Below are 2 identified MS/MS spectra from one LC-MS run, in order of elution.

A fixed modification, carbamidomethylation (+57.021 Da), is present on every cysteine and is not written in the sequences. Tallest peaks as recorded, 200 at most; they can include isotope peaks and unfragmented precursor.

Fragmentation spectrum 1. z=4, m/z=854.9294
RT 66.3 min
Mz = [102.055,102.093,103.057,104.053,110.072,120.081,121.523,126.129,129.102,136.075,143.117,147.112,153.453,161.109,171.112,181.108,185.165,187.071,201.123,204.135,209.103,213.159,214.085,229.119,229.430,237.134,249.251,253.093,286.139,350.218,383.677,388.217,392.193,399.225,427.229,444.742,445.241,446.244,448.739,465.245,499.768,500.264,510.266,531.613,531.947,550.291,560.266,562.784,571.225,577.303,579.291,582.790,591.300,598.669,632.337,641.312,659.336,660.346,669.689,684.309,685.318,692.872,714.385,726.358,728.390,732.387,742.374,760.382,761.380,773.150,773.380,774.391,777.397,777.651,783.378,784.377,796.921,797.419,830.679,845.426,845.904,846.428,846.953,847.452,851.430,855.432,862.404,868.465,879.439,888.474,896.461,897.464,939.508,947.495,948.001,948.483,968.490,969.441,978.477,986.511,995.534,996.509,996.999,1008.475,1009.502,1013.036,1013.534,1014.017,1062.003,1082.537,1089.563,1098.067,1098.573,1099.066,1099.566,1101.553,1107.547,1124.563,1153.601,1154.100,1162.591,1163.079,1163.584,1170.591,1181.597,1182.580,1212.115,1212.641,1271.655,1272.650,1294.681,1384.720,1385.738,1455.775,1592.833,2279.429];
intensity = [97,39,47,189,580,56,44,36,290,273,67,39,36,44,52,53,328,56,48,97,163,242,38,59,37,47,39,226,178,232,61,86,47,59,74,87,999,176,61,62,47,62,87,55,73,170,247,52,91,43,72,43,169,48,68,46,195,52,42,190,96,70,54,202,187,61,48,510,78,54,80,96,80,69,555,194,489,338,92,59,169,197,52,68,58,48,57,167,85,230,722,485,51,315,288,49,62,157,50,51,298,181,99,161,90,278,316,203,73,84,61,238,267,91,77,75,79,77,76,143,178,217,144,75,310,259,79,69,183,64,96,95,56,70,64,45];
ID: VIHDNFGIVEGLMTTVHAITAT(ph)QKTVDGPSGK
How sure: fairly confident
Runners-up: VIHDNFGIVEGLMTTVHAIT(ph)ATQKTVDGPSGK [doubtful]
The fragments leave the site open.
Calculated monoisotopic mass: 3415.6847 Da
Intensity explained: 76%
Backbone bonds with an ion: 22 of 31
Taxon: Homo sapiens
Order not shown by the fragments: V1-I2, T14-V16, A18-Q23, P29-S30
Fragment ions (best match): 102.06 = imm(E) | 104.05 = imm(M) | 110.07 = imm(H) | 120.08 = imm(F) | 129.10 = y1-H2O | 143.12 = int. GI-CO | 147.11 = y1 | 171.11 = int. GI | 181.11 = int. HA-CO | 185.17 = a2 | 187.07 = int. EG | 201.12 = int. TV | 204.14 = y2 | 209.10 = int. HA | 213.16 = b2 | 229.12 = int. VE | 237.13 = int. VH | 253.09 = int. HD | 286.14 = int. VEG | 350.22 = b3 | 383.68 = b7-NH3²⁺ | 388.22 = y4 | 392.19 = b7²⁺ | 399.23 = int. GIVE | 427.23 = y5-H2O | 444.74 = y9²⁺ | 445.24 = y5 | 446.24 = y5 M+1 | 448.74 = b8²⁺ | 465.25 = b4 | 499.77 = y10-H2O²⁺ | 500.26 = y10-NH3²⁺ | 550.29 = y11-H3PO4²⁺ | 560.27 = y6 | 562.78 = b10²⁺ | 579.29 = b5 | 582.79 = b11-NH3²⁺ | 591.30 = b11²⁺ | 641.31 = y7-H2O | 659.34 = y7 | 692.87 = y14-H3PO4²⁺ | 726.36 = b6 | 728.39 = y15-H3PO4²⁺ | 742.37 = y8-H2O | 760.38 = y8 | 761.38 = y8 M+1 | 777.40 = y15²⁺ | 783.38 = b7 | 784.38 = b7 M+1 | 796.92 = y16-H3PO4²⁺ | 797.42 = y16-H3PO4²⁺ M+1 | 845.90 = y16²⁺ | 868.47 = a8 | 879.44 = b8-NH3 | 888.47 = y9 | 896.46 = b8 | 897.46 = b8 M+1 | 947.50 = y19-H3PO4²⁺ | 948.00 = y19-H3PO4²⁺ M+1 | 995.53 = b9 | 996.51 = y19²⁺ | 1013.04 = y20-H3PO4²⁺ | 1013.53 = y20-H3PO4²⁺ M+1 | 1062.00 = y20²⁺ | 1098.07 = y22-H3PO4²⁺ | 1098.57 = y22-H3PO4²⁺ M+1 | 1099.07 = y22-H3PO4²⁺ M+2 | 1099.57 = y22-H3PO4²⁺ M+3 | 1101.55 = b21-H2O²⁺ | 1107.55 = b10-NH3 | 1124.56 = b10 | 1153.60 = a11 | 1162.59 = y23-H3PO4²⁺ | 1170.59 = y12-H3PO4 | 1181.60 = b11 | 1212.12 = y24-H3PO4²⁺ | 1271.66 = y13-H3PO4 | 1272.65 = y13-H3PO4 M+1 | 1294.68 = b12 | 1384.72 = y14-H3PO4 | 1455.78 = y15-H3PO4 | 1592.83 = y16-H3PO4

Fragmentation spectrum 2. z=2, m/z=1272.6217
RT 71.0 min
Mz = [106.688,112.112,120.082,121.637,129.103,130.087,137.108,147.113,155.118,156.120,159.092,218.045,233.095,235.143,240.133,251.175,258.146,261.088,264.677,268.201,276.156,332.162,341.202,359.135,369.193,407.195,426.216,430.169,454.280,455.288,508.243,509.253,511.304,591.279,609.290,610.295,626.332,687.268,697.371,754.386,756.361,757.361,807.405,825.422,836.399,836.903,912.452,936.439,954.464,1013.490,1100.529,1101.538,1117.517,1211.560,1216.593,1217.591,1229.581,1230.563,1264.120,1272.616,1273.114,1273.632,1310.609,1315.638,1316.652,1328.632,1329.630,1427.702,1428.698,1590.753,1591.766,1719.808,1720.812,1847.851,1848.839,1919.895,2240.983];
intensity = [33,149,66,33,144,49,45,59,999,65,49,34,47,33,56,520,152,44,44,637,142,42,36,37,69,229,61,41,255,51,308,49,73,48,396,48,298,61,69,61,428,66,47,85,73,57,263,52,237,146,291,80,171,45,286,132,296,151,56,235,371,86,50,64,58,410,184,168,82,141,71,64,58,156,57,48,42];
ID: (+26)-IKWGDAGAEYVVESTGVFTTMEK
How sure: fairly confident
Calculated monoisotopic mass: 2543.2254 Da
Intensity explained: 81%
Backbone bonds with an ion: 20 of 22
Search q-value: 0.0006
Taxon: Homo sapiens
Order not shown by the fragments: I1-K2, G16-V17
Fragment ions: 112.11 = a1 | 120.08 = imm(F) | 129.10 = y1-H2O | 130.09 = y1-NH3 | 147.11 = y1 | 159.09 = imm(W) | 233.10 = int. TM | 251.18 = b2-NH3 | 258.15 = y2-H2O | 261.09 = int. ME | 268.20 = b2 | 276.16 = y2 | 359.14 = int. WGD | 407.20 = y3 | 430.17 = int. WGDA | 454.28 = b3 | 455.29 = b3 M+1 | 508.24 = y4 | 511.30 = b4 | 591.28 = y5-H2O | 609.29 = y5 | 610.30 = y5 M+1 | 626.33 = b5 | 697.37 = b6 | 754.39 = b7 | 756.36 = y6 | 757.36 = y6 M+1 | 807.41 = b8-H2O | 825.42 = b8 | 836.40 = b16-H2O²⁺ | 836.90 = b16-H2O²⁺ M+1 | 912.45 = y8 | 936.44 = b9-H2O | 954.46 = b9 | 1013.49 = y9 | 1100.53 = y10 | 1101.54 = y10 M+1 | 1117.52 = b10 | 1211.56 = y11-H2O | 1216.59 = b11 | 1217.59 = b11 M+1 | 1229.58 = y11 | 1264.12 = prec-NH3²⁺ | 1272.62 = prec²⁺ | 1273.11 = prec²⁺ M+1 | 1310.61 = y12-H2O | 1328.63 = y12 | 1329.63 = y12 M+1 | 1427.70 = y13 | 1428.70 = y13 M+1 | 1590.75 = y14 | 1591.77 = y14 M+1 | 1719.81 = y15 | 1720.81 = y15 M+1 | 1847.85 = y17 | 1848.84 = y17 M+1

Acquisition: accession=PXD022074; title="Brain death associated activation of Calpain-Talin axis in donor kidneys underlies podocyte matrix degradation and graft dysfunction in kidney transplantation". Origin (species): Homo sapiens. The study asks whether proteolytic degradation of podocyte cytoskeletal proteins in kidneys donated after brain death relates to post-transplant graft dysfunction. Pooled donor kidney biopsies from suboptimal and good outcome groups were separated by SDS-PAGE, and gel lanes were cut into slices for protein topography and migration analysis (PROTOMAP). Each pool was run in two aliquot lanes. Sample conditions: run type: fraction series; material: kidney cortex biopsy, pooled; fraction: gel slice 16. Proteolytic enzyme: trypsin. Spectra from Q Exactive HF.